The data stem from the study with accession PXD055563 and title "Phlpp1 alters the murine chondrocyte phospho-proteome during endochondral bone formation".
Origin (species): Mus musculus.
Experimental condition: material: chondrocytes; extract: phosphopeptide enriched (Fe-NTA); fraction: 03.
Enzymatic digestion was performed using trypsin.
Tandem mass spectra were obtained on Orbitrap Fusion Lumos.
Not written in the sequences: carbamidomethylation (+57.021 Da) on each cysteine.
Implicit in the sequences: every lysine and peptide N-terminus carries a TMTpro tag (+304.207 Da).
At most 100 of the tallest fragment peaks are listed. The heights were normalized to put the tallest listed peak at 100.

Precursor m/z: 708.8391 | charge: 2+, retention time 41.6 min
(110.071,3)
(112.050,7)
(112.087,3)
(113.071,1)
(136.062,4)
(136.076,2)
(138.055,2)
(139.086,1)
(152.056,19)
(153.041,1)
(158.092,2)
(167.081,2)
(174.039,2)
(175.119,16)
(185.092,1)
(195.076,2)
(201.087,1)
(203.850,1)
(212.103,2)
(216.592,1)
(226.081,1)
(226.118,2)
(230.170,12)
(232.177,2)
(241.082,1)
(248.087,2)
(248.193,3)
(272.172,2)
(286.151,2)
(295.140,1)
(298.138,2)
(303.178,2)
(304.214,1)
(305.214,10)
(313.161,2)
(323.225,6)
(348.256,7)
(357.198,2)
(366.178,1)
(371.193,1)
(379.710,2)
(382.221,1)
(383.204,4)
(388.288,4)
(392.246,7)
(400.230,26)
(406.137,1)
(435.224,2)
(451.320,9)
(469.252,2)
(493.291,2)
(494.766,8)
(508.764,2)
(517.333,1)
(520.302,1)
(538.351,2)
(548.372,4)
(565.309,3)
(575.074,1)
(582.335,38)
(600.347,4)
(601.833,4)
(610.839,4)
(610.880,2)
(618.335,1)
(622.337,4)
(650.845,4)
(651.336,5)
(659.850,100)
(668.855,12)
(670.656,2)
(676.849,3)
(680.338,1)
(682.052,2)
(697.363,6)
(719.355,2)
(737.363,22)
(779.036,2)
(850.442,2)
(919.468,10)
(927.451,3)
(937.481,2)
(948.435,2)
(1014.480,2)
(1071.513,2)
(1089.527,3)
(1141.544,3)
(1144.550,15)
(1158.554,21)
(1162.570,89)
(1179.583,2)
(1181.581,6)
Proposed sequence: STEDLS[Phospho]PQR
How sure: 0.99
Other contenders: none close
PTMs: phosphorylation on S6; Formula: C49[13C]7H95N14[15N]2O24P; Mass error: +1.3 ppm; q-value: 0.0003; Protein match: Erbin (Erbin, Q80TH2); Taxon: Mus musculus; Measured neutral mass: 1415.664 Da; Order not fixed by the main ion series: none
Fragment annotation: {"immonium R-NH3": 112.09, "y(1)-NH3": 158.09, "y(1)": 175.12, "PQ internal": 226.12, "y(2)-NH3": 286.15, "y(2)": 303.18, "cleaved tag": 305.21, "y(3)-H2O": 382.22, "y(3)-NH3": 383.20, "b(1)": 392.25, "y(3)": 400.23, "y(4)-H3PO4": 469.25, "b(2)": 493.29, "y(5)-H3PO4": 582.34, "b(3)": 622.34, "precursor-H3PO4²⁺": 659.85, "y(6)-H3PO4": 697.36, "b(4)-H2O": 719.36, "b(4)": 737.36, "b(5)": 850.44, "b(6)-H3PO4": 919.47, "y(8)-H3PO4": 927.45}